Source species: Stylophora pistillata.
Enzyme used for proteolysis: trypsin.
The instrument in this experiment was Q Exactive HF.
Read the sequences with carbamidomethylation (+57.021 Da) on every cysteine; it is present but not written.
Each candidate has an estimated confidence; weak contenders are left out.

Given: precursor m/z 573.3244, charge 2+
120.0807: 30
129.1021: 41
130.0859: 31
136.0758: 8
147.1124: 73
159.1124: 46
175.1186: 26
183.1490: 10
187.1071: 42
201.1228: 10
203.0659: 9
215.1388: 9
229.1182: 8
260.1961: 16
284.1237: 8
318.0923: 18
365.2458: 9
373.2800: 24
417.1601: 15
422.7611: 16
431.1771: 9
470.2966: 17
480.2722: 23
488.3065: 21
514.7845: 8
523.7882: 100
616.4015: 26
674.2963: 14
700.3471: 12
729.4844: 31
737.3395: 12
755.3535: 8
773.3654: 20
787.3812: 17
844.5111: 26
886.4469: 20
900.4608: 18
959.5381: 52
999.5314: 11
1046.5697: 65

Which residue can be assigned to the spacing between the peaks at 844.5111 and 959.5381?
The observed gap, 115.0270, agrees with the residue mass of asparagine (N) with deamidation, 115.0269.

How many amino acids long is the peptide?
10 residues long.

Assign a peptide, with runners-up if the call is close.
1) VSN[Deamidated]DLKDLLK [99%]

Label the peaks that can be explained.
147.11 y1
260.20 y2
373.28 y3
488.31 y4
616.40 y5
729.48 y6
365.25 y6²⁺
844.51 y7
422.76 y7²⁺
959.54 y8
480.27 y8²⁺
1046.57 y9
523.79 y9²⁺
187.11 b2
417.16 b4
773.37 b7
886.45 b8
999.53 b9
129.10 y1-H2O
130.09 y1-NH3
470.30 y4-H2O
514.78 y9-H2O²⁺
284.12 b3-H2O
755.35 b7-H2O
159.11 a2
201.12 int. DL-CO
203.07 int. SN[Deamidated]
229.12 int. DL
318.09 int. SN[Deamidated]D
431.18 int. SN[Deamidated]DL